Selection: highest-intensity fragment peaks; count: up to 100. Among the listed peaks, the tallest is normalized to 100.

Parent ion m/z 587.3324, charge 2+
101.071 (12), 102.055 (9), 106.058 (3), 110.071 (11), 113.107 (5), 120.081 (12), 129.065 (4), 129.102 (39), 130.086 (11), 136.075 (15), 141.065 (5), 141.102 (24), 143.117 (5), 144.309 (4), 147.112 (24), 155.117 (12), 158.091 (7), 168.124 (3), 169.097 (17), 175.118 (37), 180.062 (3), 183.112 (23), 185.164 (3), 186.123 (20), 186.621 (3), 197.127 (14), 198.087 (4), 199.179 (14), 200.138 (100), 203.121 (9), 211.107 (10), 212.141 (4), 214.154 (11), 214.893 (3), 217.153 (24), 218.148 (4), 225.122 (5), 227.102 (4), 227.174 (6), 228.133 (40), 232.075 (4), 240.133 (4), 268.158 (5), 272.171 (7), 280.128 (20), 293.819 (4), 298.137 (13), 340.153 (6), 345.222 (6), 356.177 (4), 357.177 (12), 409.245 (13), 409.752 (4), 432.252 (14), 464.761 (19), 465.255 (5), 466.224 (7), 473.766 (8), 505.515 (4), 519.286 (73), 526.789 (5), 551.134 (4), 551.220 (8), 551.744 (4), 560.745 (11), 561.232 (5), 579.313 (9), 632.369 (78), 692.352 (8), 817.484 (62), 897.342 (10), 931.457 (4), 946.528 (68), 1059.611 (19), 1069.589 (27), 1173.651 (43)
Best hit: NLEK[Carbamidomethyl]LSSGLR (strong)
Modified residues: carbamidomethylation on K4; Calculated monoisotopic mass: 1172.6513 Da; Precursor error: -0.9 ppm; Measured neutral mass: 1172.650 Da; Residues the ladder does not order: G8-L9
Marked peaks: 102.055 = E immonium; 158.091 = y1-NH3; 175.118 = y1; 200.138 = a2; 211.107 = b2-NH3; 228.133 = b2; 345.222 = y3; 357.177 = b3; 409.245 = y7^2+; 432.252 = y4; 464.761 = y8-H2O^2+; 465.255 = y8-NH3^2+; 473.766 = y8^2+; 519.286 = y5; 632.369 = y6; 817.484 = y7; 946.528 = y8; 1059.611 = y9; 1173.651 = p

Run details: Digested with trypsin. Spectra were acquired on Q Exactive. The peak lists were processed by MaxQuant, which moves fragments of known charge to their 1+ m/z.